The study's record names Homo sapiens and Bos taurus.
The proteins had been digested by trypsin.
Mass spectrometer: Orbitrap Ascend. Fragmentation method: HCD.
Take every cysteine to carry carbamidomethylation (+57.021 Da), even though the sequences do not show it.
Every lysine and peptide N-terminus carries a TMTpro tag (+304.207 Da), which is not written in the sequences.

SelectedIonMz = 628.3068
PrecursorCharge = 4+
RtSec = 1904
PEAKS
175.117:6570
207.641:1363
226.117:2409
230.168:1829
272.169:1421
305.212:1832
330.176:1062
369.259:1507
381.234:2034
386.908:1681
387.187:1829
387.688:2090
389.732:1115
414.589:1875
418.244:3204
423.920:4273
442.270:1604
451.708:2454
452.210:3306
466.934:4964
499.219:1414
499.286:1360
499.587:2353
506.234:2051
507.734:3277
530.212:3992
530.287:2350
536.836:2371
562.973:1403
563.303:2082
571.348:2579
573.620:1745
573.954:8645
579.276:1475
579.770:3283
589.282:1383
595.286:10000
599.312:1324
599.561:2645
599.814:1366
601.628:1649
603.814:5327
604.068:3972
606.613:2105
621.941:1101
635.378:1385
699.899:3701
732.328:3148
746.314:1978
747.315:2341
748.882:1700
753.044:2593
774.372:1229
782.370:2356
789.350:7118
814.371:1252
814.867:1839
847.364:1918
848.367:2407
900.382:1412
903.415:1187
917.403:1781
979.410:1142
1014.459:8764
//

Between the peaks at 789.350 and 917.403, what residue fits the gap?
Delta = 128.053; match: glutamine (Q) (residue mass 128.059).

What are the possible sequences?
#1 KPTHS[Phospho]QEPQGPEAMER [90%]
#2 KPT[Phospho]HSQEPQGPEAMER [5%]

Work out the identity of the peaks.
175.117 y1 | 305.212 cleaved tag | 369.259 b1++ | 499.219 y9-NH3++ | 499.587 b7+++ | 506.234 y4 | 507.734 y9++ | 536.836 b4++ | 571.348 b5-H3PO4++ | 603.814 precursor-H3PO4++++ | 604.068 precursor-H3PO4++++ isotope | 635.378 b6-H3PO4++ | 699.899 b7-H3PO4++ | 732.328 y6 | 748.882 b7++ | 789.350 y7 | 900.382 y8-NH3 | 917.403 y8 | 1014.459 y9

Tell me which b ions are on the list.
b1, b4 and b7.

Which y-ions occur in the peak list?
y1, y4, y6, y7, y8 and y9.

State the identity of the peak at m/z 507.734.
The peak at m/z 507.734 is assigned to y9++, which represents the last 9 residues (PQGPEAMER), charge 2+.